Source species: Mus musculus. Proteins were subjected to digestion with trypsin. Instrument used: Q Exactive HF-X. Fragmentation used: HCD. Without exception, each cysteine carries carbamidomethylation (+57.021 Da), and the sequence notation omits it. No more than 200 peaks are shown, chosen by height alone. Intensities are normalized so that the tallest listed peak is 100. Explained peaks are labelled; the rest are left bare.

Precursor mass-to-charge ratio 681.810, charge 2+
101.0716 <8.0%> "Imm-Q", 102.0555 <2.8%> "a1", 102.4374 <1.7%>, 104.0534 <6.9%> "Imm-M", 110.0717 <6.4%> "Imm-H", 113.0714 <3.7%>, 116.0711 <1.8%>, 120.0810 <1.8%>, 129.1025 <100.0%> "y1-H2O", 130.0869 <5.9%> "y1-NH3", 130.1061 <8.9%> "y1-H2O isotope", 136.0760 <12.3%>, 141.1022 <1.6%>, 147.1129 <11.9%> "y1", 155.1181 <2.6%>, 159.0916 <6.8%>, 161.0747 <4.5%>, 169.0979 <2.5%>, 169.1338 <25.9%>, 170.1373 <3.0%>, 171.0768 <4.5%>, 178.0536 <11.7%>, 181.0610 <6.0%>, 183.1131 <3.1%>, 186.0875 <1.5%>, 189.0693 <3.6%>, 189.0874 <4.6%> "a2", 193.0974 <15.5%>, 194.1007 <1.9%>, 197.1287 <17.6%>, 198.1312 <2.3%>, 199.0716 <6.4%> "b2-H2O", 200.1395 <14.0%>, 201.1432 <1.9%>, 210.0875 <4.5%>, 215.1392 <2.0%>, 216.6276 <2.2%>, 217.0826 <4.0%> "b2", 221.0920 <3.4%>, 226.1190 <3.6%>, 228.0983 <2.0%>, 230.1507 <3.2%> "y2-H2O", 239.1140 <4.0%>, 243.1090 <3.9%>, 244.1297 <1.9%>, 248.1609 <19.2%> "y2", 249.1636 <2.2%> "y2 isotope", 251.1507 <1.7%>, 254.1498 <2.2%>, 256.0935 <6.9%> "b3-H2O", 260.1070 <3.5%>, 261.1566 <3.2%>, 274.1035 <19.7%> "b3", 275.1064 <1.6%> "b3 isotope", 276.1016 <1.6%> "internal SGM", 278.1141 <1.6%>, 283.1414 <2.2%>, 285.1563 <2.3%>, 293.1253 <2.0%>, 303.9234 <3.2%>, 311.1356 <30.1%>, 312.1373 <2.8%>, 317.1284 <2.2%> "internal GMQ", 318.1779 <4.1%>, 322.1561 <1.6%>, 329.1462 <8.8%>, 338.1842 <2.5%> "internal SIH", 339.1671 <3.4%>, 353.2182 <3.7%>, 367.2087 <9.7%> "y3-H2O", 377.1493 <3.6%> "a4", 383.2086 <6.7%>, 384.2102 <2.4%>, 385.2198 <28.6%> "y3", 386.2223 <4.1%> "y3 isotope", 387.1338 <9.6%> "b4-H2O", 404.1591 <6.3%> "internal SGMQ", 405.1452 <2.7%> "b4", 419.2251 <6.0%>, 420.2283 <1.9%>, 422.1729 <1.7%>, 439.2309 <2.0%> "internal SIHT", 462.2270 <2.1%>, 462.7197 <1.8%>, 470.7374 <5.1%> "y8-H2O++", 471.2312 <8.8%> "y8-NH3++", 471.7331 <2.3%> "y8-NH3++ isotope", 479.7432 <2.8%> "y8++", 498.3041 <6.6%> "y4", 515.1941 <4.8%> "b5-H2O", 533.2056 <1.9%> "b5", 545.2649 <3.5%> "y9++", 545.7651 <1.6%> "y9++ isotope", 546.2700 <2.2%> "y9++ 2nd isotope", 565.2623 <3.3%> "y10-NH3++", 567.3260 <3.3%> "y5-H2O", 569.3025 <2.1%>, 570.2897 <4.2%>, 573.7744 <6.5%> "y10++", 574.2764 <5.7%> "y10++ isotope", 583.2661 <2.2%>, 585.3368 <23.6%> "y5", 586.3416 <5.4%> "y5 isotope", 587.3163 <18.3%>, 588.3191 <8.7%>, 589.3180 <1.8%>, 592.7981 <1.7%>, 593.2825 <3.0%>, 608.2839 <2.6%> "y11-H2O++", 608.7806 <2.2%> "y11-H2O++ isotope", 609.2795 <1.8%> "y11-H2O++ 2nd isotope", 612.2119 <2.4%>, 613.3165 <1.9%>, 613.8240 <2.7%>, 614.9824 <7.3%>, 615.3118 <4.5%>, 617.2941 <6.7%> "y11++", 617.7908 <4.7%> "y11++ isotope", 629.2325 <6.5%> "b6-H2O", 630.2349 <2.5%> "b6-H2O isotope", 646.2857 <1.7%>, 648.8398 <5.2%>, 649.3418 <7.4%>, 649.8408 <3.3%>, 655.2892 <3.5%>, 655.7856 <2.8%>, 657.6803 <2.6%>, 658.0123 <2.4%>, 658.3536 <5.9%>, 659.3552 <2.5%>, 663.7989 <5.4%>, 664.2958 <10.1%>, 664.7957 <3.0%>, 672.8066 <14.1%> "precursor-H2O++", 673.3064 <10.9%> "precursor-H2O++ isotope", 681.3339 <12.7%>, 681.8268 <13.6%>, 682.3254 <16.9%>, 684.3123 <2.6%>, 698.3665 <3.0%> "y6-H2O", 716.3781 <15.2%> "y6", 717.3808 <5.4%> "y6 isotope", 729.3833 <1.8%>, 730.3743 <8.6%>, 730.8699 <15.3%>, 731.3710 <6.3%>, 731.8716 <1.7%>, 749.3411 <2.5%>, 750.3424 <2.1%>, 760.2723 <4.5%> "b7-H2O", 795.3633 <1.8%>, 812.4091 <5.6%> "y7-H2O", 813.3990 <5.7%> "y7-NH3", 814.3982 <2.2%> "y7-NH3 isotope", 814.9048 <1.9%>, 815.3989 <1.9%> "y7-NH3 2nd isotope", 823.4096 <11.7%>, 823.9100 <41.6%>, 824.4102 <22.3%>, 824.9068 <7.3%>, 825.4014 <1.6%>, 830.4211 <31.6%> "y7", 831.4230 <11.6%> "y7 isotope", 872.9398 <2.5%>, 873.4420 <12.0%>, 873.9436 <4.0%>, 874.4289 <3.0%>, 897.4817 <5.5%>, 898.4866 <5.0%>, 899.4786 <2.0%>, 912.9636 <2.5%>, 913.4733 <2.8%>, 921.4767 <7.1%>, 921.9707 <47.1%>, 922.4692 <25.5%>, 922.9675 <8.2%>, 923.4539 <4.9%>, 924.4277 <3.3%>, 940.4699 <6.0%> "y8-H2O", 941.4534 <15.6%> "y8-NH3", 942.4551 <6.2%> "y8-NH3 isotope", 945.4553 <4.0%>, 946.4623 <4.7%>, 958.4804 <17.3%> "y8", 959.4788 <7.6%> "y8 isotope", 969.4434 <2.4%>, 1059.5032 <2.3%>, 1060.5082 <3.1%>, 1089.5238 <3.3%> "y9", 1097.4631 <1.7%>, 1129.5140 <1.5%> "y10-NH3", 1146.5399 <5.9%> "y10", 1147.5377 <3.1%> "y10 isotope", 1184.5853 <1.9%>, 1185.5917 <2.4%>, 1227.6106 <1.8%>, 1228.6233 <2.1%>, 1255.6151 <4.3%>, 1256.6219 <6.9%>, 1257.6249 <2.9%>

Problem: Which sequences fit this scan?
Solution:
  ESGMQNMSIHTK	0.99

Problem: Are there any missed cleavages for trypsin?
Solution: None present.

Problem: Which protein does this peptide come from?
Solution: Keratin, type II cytoskeletal 8 (Krt8, P11679), residues 409 to 420.

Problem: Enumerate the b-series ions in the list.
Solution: b2, b3, b4 and b5.

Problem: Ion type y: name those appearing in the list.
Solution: y1, y2, y3, y4, y5, y6, y7, y8, y9, y10 and y11.